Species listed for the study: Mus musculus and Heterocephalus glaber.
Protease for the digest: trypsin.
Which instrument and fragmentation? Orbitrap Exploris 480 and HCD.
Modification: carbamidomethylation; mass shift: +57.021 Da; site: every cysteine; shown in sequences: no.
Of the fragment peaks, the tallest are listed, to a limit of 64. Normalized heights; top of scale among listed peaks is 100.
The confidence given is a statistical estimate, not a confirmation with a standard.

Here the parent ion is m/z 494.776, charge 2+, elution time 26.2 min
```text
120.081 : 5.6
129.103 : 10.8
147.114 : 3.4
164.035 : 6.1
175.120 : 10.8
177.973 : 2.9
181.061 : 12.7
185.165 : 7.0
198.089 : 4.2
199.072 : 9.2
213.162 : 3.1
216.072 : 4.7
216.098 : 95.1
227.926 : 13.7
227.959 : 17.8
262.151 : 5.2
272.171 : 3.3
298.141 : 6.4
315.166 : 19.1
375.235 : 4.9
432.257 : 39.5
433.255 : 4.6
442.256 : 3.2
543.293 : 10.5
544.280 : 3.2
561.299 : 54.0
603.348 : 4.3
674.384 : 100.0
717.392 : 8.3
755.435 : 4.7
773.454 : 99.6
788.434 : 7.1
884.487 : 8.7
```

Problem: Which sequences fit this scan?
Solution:
  SQVIEGISR (99%)

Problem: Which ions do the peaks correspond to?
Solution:
175.120,y1
262.151,y2
375.235,y3
432.257,y4
561.299,y5
674.384,y6
773.454,y7
216.098,b2
315.166,b3
543.293,y5-H2O
755.435,y7-H2O
884.487,y8-NH3
442.256,y8-H2O++
198.089,b2-H2O
199.072,b2-NH3
298.141,b3-NH3
185.165,VI-CO internal
213.162,VI internal